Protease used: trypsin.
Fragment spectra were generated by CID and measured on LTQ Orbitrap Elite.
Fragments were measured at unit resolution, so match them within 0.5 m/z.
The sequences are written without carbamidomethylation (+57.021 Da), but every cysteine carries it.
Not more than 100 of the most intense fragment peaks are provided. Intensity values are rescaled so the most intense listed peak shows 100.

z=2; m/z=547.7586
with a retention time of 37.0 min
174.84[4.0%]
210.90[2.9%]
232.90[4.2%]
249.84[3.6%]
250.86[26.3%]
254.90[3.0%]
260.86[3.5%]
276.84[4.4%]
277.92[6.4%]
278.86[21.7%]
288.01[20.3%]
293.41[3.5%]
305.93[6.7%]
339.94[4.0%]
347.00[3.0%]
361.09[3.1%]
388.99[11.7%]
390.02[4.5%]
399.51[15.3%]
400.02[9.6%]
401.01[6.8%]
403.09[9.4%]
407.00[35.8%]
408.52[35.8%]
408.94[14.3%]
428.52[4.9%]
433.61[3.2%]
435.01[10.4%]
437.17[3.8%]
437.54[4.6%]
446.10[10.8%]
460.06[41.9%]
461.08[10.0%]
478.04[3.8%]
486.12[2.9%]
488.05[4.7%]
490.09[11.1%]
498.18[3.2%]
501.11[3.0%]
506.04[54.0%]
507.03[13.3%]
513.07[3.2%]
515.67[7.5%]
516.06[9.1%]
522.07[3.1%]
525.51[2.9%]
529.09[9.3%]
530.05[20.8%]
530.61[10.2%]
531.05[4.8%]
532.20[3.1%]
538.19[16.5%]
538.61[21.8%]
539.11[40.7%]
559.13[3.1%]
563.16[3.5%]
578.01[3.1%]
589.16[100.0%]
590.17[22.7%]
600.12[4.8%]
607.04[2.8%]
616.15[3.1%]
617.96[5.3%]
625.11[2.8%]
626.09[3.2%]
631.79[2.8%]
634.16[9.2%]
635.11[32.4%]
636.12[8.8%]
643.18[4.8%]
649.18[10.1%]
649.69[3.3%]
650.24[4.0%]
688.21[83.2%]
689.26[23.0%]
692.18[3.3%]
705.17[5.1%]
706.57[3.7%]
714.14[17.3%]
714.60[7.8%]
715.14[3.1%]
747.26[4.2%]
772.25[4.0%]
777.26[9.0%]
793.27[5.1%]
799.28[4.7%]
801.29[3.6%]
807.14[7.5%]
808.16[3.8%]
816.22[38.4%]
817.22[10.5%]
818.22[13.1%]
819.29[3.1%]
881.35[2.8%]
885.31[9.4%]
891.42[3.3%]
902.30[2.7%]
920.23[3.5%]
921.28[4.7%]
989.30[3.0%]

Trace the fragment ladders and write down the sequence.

The precursor's neutral mass is 1093.503 Da, given m/z 547.7586 and charge 2+.

y series, C-terminal residue first, counted from water plus a proton (19.018):
y2 288.01: +268.99 = a gap (could be L/I + R, in either order)
y3 403.09: +115.08 = D
y4 460.06: +56.97 = G
y5 589.16: +129.10 = E
y6 688.21: +99.05 = V
y7 816.22: +128.01 = K/Q
Whole peptide (MH+) minus the last y ion: 278.29 = a gap (could be D + Y, or F + M, or M + M(+15.99), in either order)

For the b series, read from the N-terminus and start from a proton (1.007):
b2 278.86: +277.85 = a gap (could be D + Y, or F + M, or M + M(+15.99), in either order)
b3 407.00: +128.14 = K/Q
b4 506.04: +99.04 = V
b5 635.11: +129.07 = E
b6 692.18: +57.07 = G
b7 807.14: +114.96 = D
b8 920.23: +113.09 = L/I
Last b -> MH+ - H2O (whole peptide): 156.27 = R

These singly charged ions give only part of the sequence: <gap 277.85>(K/Q)VEGDLR. L stands for leucine or isoleucine, which have the same mass.

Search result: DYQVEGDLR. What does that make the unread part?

The gap of 277.85 is DY, calculated 278.090.
Calculated mass 1093.504 Da; observed 1093.503 Da.

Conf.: 99%
Annotation: {"y5": 589.16, "y6": 688.21, "b4": 506.04, "y4": 460.06, "y7": 816.22, "b3": 407.00, "y7++": 408.52, "b5": 635.11, "a2": 250.86, "y6 M+1": 689.26, "y5 M+1": 590.17, "precursor-H2O++": 538.61, "b2": 278.86, "y2": 288.01, "b4 M+1": 507.03, "b3-H2O": 388.99, "y8++": 490.09, "y7 M+1": 817.22, "y4 M+1": 461.08, "y3": 403.09, "b5 M+1": 636.12, "b7": 807.14, "b4-H2O": 488.05, "b7 M+1": 808.16, "b2-H2O": 260.86, "b8": 920.23, "b6": 692.18, "b8-H2O": 902.30}